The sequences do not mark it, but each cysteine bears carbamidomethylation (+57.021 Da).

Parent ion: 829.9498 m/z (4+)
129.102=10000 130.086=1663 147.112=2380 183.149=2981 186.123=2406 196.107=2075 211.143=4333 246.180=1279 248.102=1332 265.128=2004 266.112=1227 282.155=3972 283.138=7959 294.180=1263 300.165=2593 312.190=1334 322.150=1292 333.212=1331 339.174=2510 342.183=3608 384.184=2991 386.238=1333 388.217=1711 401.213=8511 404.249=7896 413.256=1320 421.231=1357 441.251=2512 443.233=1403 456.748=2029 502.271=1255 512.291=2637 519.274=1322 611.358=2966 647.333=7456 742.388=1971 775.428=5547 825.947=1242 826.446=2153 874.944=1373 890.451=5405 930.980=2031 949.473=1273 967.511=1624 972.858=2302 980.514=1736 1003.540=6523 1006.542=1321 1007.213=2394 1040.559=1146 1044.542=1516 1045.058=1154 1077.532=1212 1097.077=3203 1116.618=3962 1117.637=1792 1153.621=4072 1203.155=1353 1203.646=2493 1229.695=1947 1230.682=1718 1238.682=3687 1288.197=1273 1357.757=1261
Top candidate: NGKTPLMVAVLNNHEELVQLLLDKGADASVK
Conf.: 99%
Could also be: -
Chemical formula: C145H246N40O46S
Error: -4.8 ppm
Share of listed intensity explained: 80%
Bonds covered: 21 of 30
Protein match: Fibronectin type 3 and ankyrin repeat domains protein 1 (FANK1, Q8TC84)
Location: 277-307
Fragment assignments: y1-18 (129.102), y1-17 (130.086), y1 (147.112), int(PL-28) (183.149), int(GK) (186.123), int(PL) (211.143), y2 (246.180), b3-18 (282.155), b3-17 (283.138), int(TPL-18) (294.180), b3 (300.165), int(TPL) (312.190), y3 (333.212), int(PLM) (342.183), b4-17 (384.184), y4-18 (386.238), y8(2+) (388.217), b4 (401.213), y4 (404.249), b8(2+) (421.231), int(PLMV) (441.251), int(TPLM) (443.233), b9(2+) (456.748), y10(2+) (502.271), y5 (519.274), int(PLMVAV) (611.358), y7 (647.333), b7 (742.388), y8 (775.428), y9 (890.451), b17(2+) (930.980), y27(3+) (972.858), b18(2+) (980.514), y10 (1003.540), y28(3+) (1006.542), b19(2+) (1044.542), y20(2+) (1097.077), y11 (1116.618), y21(2+) (1153.621), y22(2+) (1203.155), y12 (1229.695), b12 (1238.682), y24(2+) (1288.197), y13 (1357.757)

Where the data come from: The sample was obtained from Homo sapiens. The digestion used trypsin. MS2 fragmentation method: HCD.